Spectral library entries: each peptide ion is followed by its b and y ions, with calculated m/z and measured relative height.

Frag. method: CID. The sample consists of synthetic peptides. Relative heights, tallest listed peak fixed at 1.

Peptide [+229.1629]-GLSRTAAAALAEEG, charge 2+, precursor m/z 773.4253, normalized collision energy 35
443.769 0.01 (b7(2+))
479.288 0.01 (b8(2+))
514.806 0.05 (b9(2+))
571.348 0.07 (b10(2+))
606.867 0.10 (b11(2+))
671.388 1.00 (b12(2+))
735.909 0.17 (b13(2+))
957.568 0.01 (b8)
1028.605 0.03 (b9)
1141.689 0.02 (b10)
1212.726 0.02 (b11)

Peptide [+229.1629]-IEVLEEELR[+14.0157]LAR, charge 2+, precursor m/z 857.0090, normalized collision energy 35
246.156 0.02 (y2)
343.254 0.21 (b1)
359.240 0.08 (y3)
450.767 0.04 (y7(2+))
472.297 0.42 (b2)
515.288 0.06 (y8(2+))
529.357 0.25 (y4)
571.365 0.27 (b3)
621.364 0.15 (y10(2+))
642.441 0.24 (y5)
677.893 0.14 (b9(2+))
684.449 0.28 (b4)
685.886 0.29 (y11(2+))
734.435 0.17 (b10(2+))
769.953 0.55 (b11(2+))
771.484 0.35 (y6)
813.492 1.00 (b5)
900.526 0.26 (y7)
942.535 0.25 (b6)
1029.569 0.05 (y8)
1071.577 0.37 (b7)
1142.653 0.08 (y9)
1184.661 0.11 (b8)
1241.721 0.11 (y10)
1354.778 0.09 (b9)
1370.764 0.13 (y11)
1467.862 0.07 (b10)
1538.899 0.22 (b11)

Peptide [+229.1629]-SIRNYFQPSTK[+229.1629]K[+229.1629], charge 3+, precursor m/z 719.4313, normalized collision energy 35
317.202 0.08 (b1)
367.270 0.04 (y2(2+))
376.276 0.32 (y1)
417.794 0.12 (y3(2+))
432.250 0.04 (b5(2+))
505.785 0.16 (b6(2+))
509.837 1.00 (y5(2+))
569.814 0.52 (b7(2+))
573.866 0.12 (y6(2+))
586.387 0.08 (b3)
618.340 0.12 (b8(2+))
647.400 0.08 (y7(2+))
661.856 0.32 (b9(2+))
700.430 0.12 (b4)
712.380 0.08 (b10(2+))
728.932 0.04 (y8(2+))
733.534 0.08 (y2)
785.953 0.20 (y9(2+))
834.581 0.16 (y3)
863.494 0.16 (b5)
891.009 0.16 (b11(2+))
920.546 0.08 (y11(2+))
921.613 0.20 (y4)
1010.562 0.16 (b6)
1018.666 0.68 (y5)
1138.621 0.32 (b7)
1322.705 0.04 (b9)

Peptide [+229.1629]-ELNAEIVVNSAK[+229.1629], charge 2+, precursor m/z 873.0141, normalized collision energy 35
359.213 0.68 (b1)
376.276 0.54 (y1)
447.313 0.11 (y2)
472.297 0.87 (b2)
534.345 0.38 (y3)
586.340 0.42 (b3)
648.388 0.60 (y4)
657.377 0.37 (b4)
747.456 0.80 (y5)
786.419 0.97 (b5)
846.525 1.00 (y6)
899.504 0.77 (b6)
959.609 0.60 (y7)
998.572 0.70 (b7)
1088.651 0.26 (y8)
1097.640 0.35 (b8)
1159.688 0.42 (y9)
1211.683 0.14 (b9)
1273.731 0.33 (y10)
1298.715 0.07 (b10)
1369.752 0.24 (b11)
1386.815 0.27 (y11)

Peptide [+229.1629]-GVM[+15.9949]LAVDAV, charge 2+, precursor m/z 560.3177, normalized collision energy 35
304.150 0.33 (y3)
403.219 0.17 (y4)
717.417 0.67 (b5)
816.485 1.00 (b6)
931.512 0.42 (b7)

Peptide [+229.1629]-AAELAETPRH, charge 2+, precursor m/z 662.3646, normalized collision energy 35
301.207 0.10 (b1)
312.178 0.02 (y2)
355.683 0.01 (y6(2+))
372.244 0.08 (b2)
409.231 0.08 (y3)
501.287 0.28 (b3)
510.278 0.41 (y4)
584.830 1.00 (b9(2+))
614.371 0.19 (b4)
639.321 0.10 (y5)
685.408 0.19 (b5)
710.358 0.09 (y6)
814.451 0.62 (b6)
823.442 0.19 (y7)
915.498 0.26 (b7)
952.485 0.07 (y8)
1012.551 0.02 (b8)
1023.522 0.11 (y9)
1168.652 0.11 (b9)

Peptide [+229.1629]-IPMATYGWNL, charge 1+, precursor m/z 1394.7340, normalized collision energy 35
571.348 0.09 (b3)
642.385 0.14 (b4)
652.309 0.03 (y5)
743.432 0.20 (b5)
753.357 0.03 (y6)
824.394 0.03 (y7)
906.496 0.28 (b6)
963.517 0.29 (b7)
1052.487 1.00 (y9)
1149.596 0.46 (b8)
1263.639 0.62 (b9)

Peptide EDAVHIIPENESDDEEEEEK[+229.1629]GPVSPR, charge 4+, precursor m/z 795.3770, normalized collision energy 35
272.172 0.03 (y2)
276.624 0.02 (b5(2+))
278.166 0.02 (y5(2+))
306.677 0.02 (y6(2+))
316.114 0.02 (b3)
359.204 0.15 (y3)
366.887 0.02 (y8(3+))
389.708 0.05 (b7(2+))
415.182 0.05 (b4)
452.916 0.03 (y10(3+))
458.272 0.05 (y4)
485.306 0.19 (y7(2+))
495.930 0.03 (y11(3+))
502.756 0.08 (b9(2+))
538.944 0.05 (y12(3+))
549.827 0.11 (y8(2+))
552.241 0.03 (b5)
555.325 0.16 (y5)
559.777 0.10 (b10(2+))
577.286 0.03 (y13(3+))
612.346 0.32 (y6)
614.348 0.26 (y9(2+))
615.629 0.16 (y14(3+))
624.299 0.23 (b11(2+))
644.639 0.16 (y15(3+))
665.325 0.16 (b6)
667.815 0.10 (b12(2+))
678.870 0.31 (y10(2+))
725.328 0.23 (b13(2+))
743.391 0.37 (y11(2+))
768.682 0.24 (y18(3+))
778.409 1.00 (b7)
782.842 0.16 (b14(2+))
801.033 0.02 (y19(3+))
807.912 0.16 (y12(2+))
838.728 0.06 (y20(3+))
847.363 0.18 (b15(2+))
856.387 0.60 (b20(3+))
865.426 0.32 (y13(2+))
875.462 0.19 (b8)
876.422 0.11 (y21(3+))
907.745 0.08 (b22(3+))
911.884 0.11 (b16(2+))
922.939 0.42 (y14(2+))
940.768 0.50 (b23(3+))
955.131 0.06 (y23(3+))
966.455 0.79 (y15(2+))
969.604 0.03 (y7)
976.406 0.11 (b17(2+))
978.810 0.08 (y24(3+))
1002.130 0.10 (b25(3+))
1004.505 0.13 (b9)
1017.153 0.19 (y25(3+))
1030.977 0.13 (y16(2+))
1040.927 0.05 (b18(2+))
1087.998 0.15 (y17(2+))
1098.647 0.03 (y8)
1105.448 0.16 (b19(2+))
1118.548 0.05 (b10)
1152.519 0.06 (y18(2+))
1201.046 0.05 (y19(2+))
1227.689 0.02 (y9)
1247.590 0.06 (b11)
1284.077 0.05 (b20(2+))
1312.588 0.03 (b21(2+))
1314.130 0.03 (y21(2+))
1361.114 0.08 (b22(2+))
1432.193 0.08 (y23(2+))

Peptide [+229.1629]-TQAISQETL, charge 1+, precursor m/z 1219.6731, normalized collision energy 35
459.276 0.22 (b2)
530.314 0.48 (b3)
643.398 0.68 (b4)
730.430 0.29 (b5)
858.488 0.42 (b6)
889.463 0.02 (y8)
987.531 1.00 (b7)
1088.578 0.62 (b8)

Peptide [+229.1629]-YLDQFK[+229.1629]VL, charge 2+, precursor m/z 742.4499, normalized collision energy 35
231.170 0.03 (y2)
393.234 0.20 (b1)
489.795 0.01 (y6(2+))
506.318 0.12 (b2)
588.428 0.11 (y3)
621.345 1.00 (b3)
627.368 0.65 (b6(2+))
676.903 0.61 (b7(2+))
735.497 0.07 (y4)
749.403 0.07 (b4)
863.555 0.65 (y5)
896.472 0.08 (b5)
978.582 0.20 (y6)
1091.666 0.20 (y7)
1253.729 0.01 (b6)

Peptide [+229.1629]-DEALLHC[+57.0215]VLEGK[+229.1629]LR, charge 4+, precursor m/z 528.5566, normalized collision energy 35
175.119 0.02 (y1)
345.197 0.07 (b1)
351.745 0.11 (y4(2+))
416.266 0.06 (y5(2+))
447.594 0.60 (y9(3+))
454.756 0.14 (b6(2+))
472.808 0.09 (y6(2+))
474.240 0.05 (b2)
485.289 0.09 (y10(3+))
522.342 0.22 (y7(2+))
522.983 0.03 (y11(3+))
534.771 0.03 (b7(2+))
545.277 0.11 (b3)
546.662 0.12 (y12(3+))
584.305 0.08 (b8(2+))
589.676 0.02 (y13(3+))
602.358 1.00 (y8(2+))
608.674 0.07 (b12(3+))
640.847 0.05 (b9(2+))
646.369 0.08 (b13(3+))
658.361 0.32 (b4)
670.887 0.56 (y9(2+))
702.482 0.01 (y4)
705.368 0.07 (b10(2+))
727.429 0.10 (y10(2+))
771.445 0.36 (b5)
908.504 0.01 (b6)

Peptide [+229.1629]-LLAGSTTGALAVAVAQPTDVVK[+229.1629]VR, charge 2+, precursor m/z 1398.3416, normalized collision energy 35
456.338 0.07 (b2)
671.429 0.07 (b5)
756.459 0.07 (y12(2+))
772.477 0.07 (b6)
829.582 0.47 (y5)
841.512 0.07 (y14(2+))
873.524 0.07 (b7)
930.546 0.07 (b8)
933.572 0.10 (y16(2+))
1001.583 0.30 (b9)
1045.657 0.03 (y7)
1063.131 0.07 (y19(2+))
1106.647 0.07 (y20(2+))
1114.667 0.13 (b10)
1135.157 0.07 (y21(2+))
1142.709 0.47 (y8)
1170.676 0.10 (y22(2+))
1185.704 0.57 (b11)
1227.218 0.10 (y23(2+))
1261.752 0.10 (b22(2+))
1270.768 0.23 (y9)
1284.772 0.60 (b12)
1311.286 0.23 (b23(2+))
1341.805 1.00 (y10)
1355.810 0.40 (b13)
1440.874 0.17 (y11)
1454.878 0.27 (b14)
1511.911 0.53 (y12)
1525.915 0.33 (b15)
1610.979 0.40 (y13)
1653.974 0.30 (b16)
1682.016 0.27 (y14)
1751.026 0.10 (b17)
1795.100 0.13 (y15)
1866.137 0.07 (y16)
1923.159 0.13 (y17)
1967.101 0.23 (b19)

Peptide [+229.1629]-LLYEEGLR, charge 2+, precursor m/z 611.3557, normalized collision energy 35
175.119 0.06 (y1)
288.203 0.03 (y2)
343.254 0.42 (b1)
345.224 0.74 (y3)
440.232 0.07 (y7(2+))
456.338 0.49 (b2)
474.267 0.80 (y4)
619.402 0.28 (b3)
748.444 1.00 (b4)
766.373 0.39 (y6)
877.487 0.85 (b5)
879.457 0.62 (y7)
934.508 0.55 (b6)
1047.592 0.34 (b7)